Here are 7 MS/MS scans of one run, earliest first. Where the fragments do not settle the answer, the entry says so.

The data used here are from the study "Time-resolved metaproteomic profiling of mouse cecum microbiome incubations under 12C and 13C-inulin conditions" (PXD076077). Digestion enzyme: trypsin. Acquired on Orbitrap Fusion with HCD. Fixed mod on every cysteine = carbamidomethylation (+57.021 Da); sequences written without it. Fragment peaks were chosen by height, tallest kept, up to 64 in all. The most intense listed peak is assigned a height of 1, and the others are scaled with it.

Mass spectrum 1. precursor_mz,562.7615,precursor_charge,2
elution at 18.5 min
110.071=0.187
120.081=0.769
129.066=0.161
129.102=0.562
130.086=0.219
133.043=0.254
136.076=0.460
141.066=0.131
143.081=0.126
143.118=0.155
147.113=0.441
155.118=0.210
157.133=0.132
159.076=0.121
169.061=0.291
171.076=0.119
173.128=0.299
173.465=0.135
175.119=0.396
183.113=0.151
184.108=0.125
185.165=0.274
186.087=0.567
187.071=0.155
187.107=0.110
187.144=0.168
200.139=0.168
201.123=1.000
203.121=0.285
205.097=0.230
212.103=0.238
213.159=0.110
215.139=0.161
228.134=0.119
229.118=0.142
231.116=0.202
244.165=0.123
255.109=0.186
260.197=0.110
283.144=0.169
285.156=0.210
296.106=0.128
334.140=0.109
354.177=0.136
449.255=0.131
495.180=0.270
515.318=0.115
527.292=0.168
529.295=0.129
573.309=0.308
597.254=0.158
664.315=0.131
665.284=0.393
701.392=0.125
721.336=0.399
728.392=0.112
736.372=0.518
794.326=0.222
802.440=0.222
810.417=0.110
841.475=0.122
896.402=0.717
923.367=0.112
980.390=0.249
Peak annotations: -
Top hit: unknown
Observed mass: 1123.508 Da

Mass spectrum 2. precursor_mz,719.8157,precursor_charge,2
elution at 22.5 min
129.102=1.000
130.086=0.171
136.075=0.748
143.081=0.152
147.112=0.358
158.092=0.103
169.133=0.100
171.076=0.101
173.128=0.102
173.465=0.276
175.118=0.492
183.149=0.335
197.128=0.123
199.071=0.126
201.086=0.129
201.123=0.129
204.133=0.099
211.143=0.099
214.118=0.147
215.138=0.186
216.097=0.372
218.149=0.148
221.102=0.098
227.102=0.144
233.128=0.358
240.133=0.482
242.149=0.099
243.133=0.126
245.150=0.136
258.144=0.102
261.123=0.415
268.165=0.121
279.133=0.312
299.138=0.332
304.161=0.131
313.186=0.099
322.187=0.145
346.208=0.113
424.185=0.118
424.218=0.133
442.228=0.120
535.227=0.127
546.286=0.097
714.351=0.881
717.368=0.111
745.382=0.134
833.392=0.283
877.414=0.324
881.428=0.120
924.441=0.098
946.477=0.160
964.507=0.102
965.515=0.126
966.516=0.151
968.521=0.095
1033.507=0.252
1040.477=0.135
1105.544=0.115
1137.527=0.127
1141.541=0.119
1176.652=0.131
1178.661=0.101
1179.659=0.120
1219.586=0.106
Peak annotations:
  136.075 immonium Y
  158.092 y1-NH3
  175.118 y1
  424.185 internal-PYY
  714.351 y6
  877.414 y7
  1040.477 y8
  1137.527 y9
Top hit: GDEPYYPVNNDR
Confidence: probable
Other candidates: n/a
Elemental formula: C62H87N17O23; Backbone bonds with an ion: 5 of 11; Observed mass: 1437.617 Da; Stretches of unproven order: G1-E3, P7-D11

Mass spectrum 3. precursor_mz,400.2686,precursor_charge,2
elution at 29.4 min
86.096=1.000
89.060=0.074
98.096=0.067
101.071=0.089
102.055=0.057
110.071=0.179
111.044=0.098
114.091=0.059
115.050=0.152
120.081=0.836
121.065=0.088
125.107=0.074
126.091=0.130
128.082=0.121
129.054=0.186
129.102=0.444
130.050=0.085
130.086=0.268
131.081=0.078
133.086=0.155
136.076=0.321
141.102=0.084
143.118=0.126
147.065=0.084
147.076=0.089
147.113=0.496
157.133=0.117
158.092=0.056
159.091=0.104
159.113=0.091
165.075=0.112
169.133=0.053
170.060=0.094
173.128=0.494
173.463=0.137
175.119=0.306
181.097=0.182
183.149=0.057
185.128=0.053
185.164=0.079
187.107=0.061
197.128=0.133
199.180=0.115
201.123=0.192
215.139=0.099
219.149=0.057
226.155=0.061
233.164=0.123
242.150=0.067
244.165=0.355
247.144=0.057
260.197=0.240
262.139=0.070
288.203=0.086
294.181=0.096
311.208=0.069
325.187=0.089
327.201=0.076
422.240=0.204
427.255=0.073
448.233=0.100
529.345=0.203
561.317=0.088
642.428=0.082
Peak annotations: -
Top hit: no confident match
Observed mass: 798.523 Da

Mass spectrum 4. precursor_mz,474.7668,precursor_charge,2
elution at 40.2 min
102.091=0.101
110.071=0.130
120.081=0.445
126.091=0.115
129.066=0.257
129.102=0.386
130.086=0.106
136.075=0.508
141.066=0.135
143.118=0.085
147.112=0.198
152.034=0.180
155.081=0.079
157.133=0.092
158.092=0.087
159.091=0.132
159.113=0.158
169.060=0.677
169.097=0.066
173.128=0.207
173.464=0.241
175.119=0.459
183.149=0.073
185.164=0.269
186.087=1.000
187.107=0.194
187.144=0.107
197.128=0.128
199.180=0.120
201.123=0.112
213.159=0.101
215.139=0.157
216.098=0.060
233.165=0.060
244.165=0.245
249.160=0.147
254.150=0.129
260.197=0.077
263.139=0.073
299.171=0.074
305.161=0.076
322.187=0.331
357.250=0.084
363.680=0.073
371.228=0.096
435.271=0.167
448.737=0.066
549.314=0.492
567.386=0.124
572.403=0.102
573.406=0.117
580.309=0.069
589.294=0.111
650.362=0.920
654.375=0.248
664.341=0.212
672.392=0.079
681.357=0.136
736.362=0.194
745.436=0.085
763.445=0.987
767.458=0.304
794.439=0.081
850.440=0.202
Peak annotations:
  120.081 immonium F
  158.092 a2
  169.060 b2-NH3
  175.119 y1
  186.087 b2
  187.144 internal-LT-CO
  197.128 internal-LT-H2O
  215.139 internal-LT
  216.098 internal-TN
  299.171 b3
  305.161 y2-NH3
  322.187 y2
  435.271 y3
  549.314 y4
  650.362 y5
  745.436 y6-H2O
  763.445 y6
Top hit: GQLTNLFR
Confidence: probable
Other candidates: n/a
Elemental formula: C42H69N13O12; Backbone bonds with an ion: 6 of 7; Observed mass: 947.519 Da; Stretches of unproven order: G1-Q2

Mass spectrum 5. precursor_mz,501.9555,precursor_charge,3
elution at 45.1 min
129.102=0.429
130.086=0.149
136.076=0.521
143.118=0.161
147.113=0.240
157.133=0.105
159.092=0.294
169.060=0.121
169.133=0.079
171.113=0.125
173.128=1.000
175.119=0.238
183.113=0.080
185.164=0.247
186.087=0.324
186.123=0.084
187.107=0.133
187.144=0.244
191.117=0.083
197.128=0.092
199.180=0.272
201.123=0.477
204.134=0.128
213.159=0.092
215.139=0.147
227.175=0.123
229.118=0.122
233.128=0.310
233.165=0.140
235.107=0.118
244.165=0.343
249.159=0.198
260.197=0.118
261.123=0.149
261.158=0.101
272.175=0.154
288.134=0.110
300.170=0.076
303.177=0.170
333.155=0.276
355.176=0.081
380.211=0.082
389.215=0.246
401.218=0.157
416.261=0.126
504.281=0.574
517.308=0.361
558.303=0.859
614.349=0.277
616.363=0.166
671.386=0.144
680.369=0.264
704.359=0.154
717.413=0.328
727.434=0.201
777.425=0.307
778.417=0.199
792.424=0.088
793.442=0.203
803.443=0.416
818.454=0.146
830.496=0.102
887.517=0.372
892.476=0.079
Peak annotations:
  136.076 immonium Y
  175.119 y1
  303.177 y3
  380.211 y7-H2O²⁺
  389.215 y7²⁺
  416.261 y4
  517.308 y5
  614.349 b6
  680.369 y6
  727.434 b7
  777.425 y7
Top hit: KVTGIDIPYTIGAR
Confidence: secure
Other candidates: n/a
Elemental formula: C68H114N18O20; Backbone bonds with an ion: 7 of 13; Observed mass: 1502.845 Da; Stretches of unproven order: K1-D6, G12-A13

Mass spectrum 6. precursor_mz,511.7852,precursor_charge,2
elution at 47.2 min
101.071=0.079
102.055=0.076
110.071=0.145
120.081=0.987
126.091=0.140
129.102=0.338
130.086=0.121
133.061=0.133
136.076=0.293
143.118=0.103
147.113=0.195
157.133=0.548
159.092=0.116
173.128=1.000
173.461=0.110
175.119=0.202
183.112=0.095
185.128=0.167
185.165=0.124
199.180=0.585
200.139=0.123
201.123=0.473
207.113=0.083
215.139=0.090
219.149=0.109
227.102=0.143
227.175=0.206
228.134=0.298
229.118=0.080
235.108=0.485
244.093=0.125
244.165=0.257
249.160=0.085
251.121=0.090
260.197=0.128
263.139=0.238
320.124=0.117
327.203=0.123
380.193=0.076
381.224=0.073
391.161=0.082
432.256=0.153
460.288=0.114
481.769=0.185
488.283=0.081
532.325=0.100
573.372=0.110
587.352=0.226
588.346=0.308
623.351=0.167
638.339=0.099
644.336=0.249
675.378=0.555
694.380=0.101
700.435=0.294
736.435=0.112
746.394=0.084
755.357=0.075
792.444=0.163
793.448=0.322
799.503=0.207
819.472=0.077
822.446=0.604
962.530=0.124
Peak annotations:
  136.076 immonium Y
  157.133 a2
  175.119 y1
  185.128 b2
  432.256 y4
  588.346 y6
  675.378 y7
Top hit: ALYSGVSGLR
Confidence: probable
Other candidates: n/a
Elemental formula: C45H75N13O14; Backbone bonds with an ion: 5 of 9; Observed mass: 1021.556 Da; Stretches of unproven order: A1-L2, G5-V6, S7-L9

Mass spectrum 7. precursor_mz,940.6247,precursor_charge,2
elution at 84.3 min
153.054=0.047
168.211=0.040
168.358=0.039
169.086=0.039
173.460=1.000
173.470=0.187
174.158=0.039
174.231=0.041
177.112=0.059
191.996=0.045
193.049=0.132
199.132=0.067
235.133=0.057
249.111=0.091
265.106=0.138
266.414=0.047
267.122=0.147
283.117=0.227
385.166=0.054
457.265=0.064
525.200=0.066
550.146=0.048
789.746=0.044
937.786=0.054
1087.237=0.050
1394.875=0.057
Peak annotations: -
Top hit: unassigned
Observed mass: 1879.235 Da